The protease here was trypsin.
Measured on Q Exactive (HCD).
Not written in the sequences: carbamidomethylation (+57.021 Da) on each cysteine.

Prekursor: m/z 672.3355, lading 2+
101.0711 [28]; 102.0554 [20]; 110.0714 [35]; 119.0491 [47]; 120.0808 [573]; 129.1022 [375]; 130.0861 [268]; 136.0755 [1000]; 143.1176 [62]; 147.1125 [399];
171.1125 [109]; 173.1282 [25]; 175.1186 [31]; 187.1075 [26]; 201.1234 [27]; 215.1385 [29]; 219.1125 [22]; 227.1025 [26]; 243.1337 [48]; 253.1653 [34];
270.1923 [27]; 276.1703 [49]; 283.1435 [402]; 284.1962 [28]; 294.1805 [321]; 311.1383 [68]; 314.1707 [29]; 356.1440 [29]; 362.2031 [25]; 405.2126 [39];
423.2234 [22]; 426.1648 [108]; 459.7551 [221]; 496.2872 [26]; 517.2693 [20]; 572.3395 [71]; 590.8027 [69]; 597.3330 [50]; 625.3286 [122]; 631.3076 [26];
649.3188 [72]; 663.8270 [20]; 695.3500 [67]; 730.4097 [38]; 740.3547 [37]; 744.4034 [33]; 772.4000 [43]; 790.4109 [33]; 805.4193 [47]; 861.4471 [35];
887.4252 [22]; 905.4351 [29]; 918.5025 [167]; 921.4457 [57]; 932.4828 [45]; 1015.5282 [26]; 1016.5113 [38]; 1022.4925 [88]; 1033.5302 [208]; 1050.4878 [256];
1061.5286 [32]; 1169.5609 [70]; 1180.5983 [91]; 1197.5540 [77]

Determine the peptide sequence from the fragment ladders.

Since the precursor at m/z 672.3355 has charge 2+, its neutral mass is 1342.656 Da.

For the y series, read from the C-terminus and start from water plus a proton (19.018):
y1 147.1125: +128.0947 = K
y2 294.1805: +147.0680 = F
y3 423.2234: +129.0429 = E
y5 649.3188: +226.0954 = a gap that may be E + P (this step gives no order)
y6 805.4193: +156.1005 = R
y7 918.5025: +113.0832 = L/I
y8 1033.5302: +115.0277 = D
y9 1180.5983: +147.0681 = F
From: last y ion; to: whole peptide (MH+); difference: 163.07 = Y

Beginning at a proton (1.007), read the b ions from the N-terminus:
b2 311.1383: +310.1310 = a gap that may be F + Y (this step gives no order)
b3 426.1648: +115.0265 = D
b5 695.3500: +269.1852 = a gap that may be L/I + R (this step gives no order)
b7 921.4457: +226.0957 = a gap that may be E + P (this step gives no order)
b8 1050.4878: +129.0421 = E
b9 1197.5540: +147.0662 = F
Subtracting water and the last b ion from MH+: 128.10 = K

The steps fix YFDLR<gap 226.0957>EFK, where a mass stands for residues that they leave open. I and L are not distinguished.

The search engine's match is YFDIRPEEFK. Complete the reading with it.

Gap 226.0957 -> PE (226.095)
Its calculated mass is 1342.656 Da, and the precursor gives 1342.656.

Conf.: confident
Ions assigned: 102.0554 (immonium E), 120.0808 (immonium F), 129.1022 (y1-H2O), 130.0861 (y1-NH3), 136.0755 (immonium Y), 147.1125 (y1), 227.1025 (int(PE)), 270.1923 (int(IR)), 276.1703 (y2-H2O), 283.1435 (a2), 294.1805 (y2), 311.1383 (b2), 356.1440 (int(PEE)), 405.2126 (y3-H2O), 423.2234 (y3), 426.1648 (b3), 459.7551 (y7²⁺), 496.2872 (int(IRPE)), 517.2693 (y8²⁺), 590.8027 (y9²⁺), 631.3076 (y5-H2O), 649.3188 (y5), 663.8270 (p-NH3²⁺), 695.3500 (b5), 805.4193 (y6), 918.5025 (y7), 921.4457 (b7), 1015.5282 (y8-H2O), 1016.5113 (y8-NH3), 1022.4925 (a8), 1033.5302 (y8), 1050.4878 (b8), 1169.5609 (a9), 1180.5983 (y9), 1197.5540 (b9)
Looks chimeric with: AVIEAMGTPLTNK/2 at m/z 672.86, with 171.1125 (b2), 284.1962 (b3), 362.2031 (y3), 572.3395 (y5), 730.4097 (y7), 861.4471 (y8), 932.4828 (y9), 1061.5286 (y10)